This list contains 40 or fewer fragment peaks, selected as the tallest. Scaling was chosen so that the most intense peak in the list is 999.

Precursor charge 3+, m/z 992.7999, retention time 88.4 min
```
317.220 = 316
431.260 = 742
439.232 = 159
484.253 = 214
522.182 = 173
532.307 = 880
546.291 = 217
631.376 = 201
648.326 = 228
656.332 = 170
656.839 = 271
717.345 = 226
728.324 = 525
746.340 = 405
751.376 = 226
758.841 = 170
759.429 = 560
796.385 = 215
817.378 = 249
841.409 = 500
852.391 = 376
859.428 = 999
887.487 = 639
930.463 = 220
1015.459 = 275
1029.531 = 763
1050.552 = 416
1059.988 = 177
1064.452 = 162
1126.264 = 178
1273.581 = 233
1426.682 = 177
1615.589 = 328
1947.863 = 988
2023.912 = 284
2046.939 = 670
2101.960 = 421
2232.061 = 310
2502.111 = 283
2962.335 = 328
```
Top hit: GGQQIDFLAVDENYDFNYQQVTNLGK 0.99
Modifications: none
Molecular formula: C132H194N34O45
Error: -5.3 ppm
Matched intensity: 72%
Backbone bonds with an ion: 15 of 25
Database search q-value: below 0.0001
Source protein: DBH-like monooxygenase protein 2 homolog (LOC113120504, A0A6P6RLI1)
Location: 398-423
Marked peaks: 317.220 = y3, 431.260 = y4, 484.253 = b5, 522.182 = int(DENY), 532.307 = y5, 631.376 = y6, 656.332 = y11++, 656.839 = y11++ M+1, 728.324 = b7-H2O, 746.340 = b7, 759.429 = y7, 841.409 = b8-H2O, 852.391 = y14++, 859.428 = b8, 887.487 = y8, 930.463 = b9, 1015.459 = y17-NH3++, 1029.531 = b10, 1050.552 = y9, 1273.581 = b12, 1426.682 = y12, 1947.863 = y16, 2046.939 = y17

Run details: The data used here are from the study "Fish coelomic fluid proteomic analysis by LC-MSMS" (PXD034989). Digestion protease: trypsin. What were the spectra measured on? timsTOF Pro.